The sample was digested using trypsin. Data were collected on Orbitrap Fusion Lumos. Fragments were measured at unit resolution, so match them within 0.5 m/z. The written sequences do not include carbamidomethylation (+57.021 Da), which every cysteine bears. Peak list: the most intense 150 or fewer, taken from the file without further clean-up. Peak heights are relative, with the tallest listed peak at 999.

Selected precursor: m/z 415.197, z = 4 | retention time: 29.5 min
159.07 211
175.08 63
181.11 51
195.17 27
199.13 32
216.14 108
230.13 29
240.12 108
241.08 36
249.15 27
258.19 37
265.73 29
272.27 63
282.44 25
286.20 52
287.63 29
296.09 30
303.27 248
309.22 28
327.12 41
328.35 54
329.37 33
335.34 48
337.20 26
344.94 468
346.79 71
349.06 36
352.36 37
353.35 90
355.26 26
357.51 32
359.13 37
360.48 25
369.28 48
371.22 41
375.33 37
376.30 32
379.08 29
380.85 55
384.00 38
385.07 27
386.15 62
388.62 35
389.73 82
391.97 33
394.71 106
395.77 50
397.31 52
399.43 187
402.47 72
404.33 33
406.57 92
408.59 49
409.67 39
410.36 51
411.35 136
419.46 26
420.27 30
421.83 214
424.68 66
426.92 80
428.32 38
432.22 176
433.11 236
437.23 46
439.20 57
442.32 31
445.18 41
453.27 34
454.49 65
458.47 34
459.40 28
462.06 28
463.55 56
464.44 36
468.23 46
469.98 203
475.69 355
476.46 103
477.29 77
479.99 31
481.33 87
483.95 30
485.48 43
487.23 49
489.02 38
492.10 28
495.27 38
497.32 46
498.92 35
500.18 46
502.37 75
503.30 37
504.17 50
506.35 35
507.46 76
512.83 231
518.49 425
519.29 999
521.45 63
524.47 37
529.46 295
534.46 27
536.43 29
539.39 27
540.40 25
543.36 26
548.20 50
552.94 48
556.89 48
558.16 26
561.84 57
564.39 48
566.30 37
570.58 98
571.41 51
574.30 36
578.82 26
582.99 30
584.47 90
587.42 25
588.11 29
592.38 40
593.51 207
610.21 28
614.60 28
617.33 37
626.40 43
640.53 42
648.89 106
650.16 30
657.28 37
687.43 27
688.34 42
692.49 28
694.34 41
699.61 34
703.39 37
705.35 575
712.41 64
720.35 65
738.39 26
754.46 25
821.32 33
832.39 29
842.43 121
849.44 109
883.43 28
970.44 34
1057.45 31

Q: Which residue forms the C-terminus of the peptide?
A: Arginine [R].

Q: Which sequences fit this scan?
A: SQEQKSQHWSEQR
How sure: 99%

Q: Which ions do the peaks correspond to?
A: 159.07 immonium W | 216.14 b2 | 303.27 y2 | 344.94 b6(2+) | 353.35 y5(2+) or y8(3+) | 421.83 y6(2+) | 432.22 y3 | 475.69 y11-18(3+) | 518.49 y12-18(3+) | 519.29 y4 | 529.46 y8(2+) | 570.58 b9(2+) | 584.47 y9-18(2+) | 593.51 y9(2+) | 705.35 y5 | 842.43 y6 | 970.44 y7

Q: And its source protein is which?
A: Myomesin-2 (MYOM2, A0A6J0SPQ0), residues 80 to 92.

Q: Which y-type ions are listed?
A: y2, y3, y4, y5, y6, y7, y8 and y9.

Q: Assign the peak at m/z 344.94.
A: That's b6(2+) at m/z 344.94, in other words the first 6 residues (SQEQKS), charge 2+.

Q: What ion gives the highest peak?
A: The peak at m/z 519.29 is the ion y4, which here means the last 4 residues (SEQR), charge 1+.